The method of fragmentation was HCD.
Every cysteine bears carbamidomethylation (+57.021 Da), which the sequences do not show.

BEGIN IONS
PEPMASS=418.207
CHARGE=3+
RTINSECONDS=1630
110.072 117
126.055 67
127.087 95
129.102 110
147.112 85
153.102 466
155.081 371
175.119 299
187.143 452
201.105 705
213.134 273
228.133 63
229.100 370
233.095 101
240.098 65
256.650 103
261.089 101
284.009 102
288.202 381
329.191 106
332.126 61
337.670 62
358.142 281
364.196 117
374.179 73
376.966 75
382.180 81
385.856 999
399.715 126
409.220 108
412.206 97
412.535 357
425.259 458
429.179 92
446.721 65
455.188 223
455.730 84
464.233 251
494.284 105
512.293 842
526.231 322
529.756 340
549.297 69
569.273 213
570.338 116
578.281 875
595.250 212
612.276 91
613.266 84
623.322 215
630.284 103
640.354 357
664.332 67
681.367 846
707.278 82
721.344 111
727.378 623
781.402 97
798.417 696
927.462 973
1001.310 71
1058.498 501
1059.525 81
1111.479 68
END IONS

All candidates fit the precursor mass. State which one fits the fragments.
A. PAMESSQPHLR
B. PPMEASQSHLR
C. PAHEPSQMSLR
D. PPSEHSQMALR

B fits best.

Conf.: 0.99
Fragment assignments:
385.856,y10+++
927.462,y8
578.281,y10++
512.293,y4
201.105,PM-CO internal
798.417,y7
727.378,y6
1058.498,y9
425.259,y3
288.202,y2
229.100,PM internal
412.535,prec-NH3+++
640.354,y5
529.756,y9++
526.231,b5
175.119,y1
358.142,PME internal
213.134,y3++
464.233,y8++
455.188,b4
623.322,y5-NH3
569.273,y10-H2O++
595.250,b6-H2O
399.715,y7++
364.196,y6++
110.072,Imm-H
494.284,y4-H2O
256.650,y4++
233.095,ME-CO internal
261.089,ME internal
412.206,prec-H2O+++
781.402,y7-NH3
429.179,PMEA internal
613.266,b6
455.730,y8-NH3++
332.126,MEA internal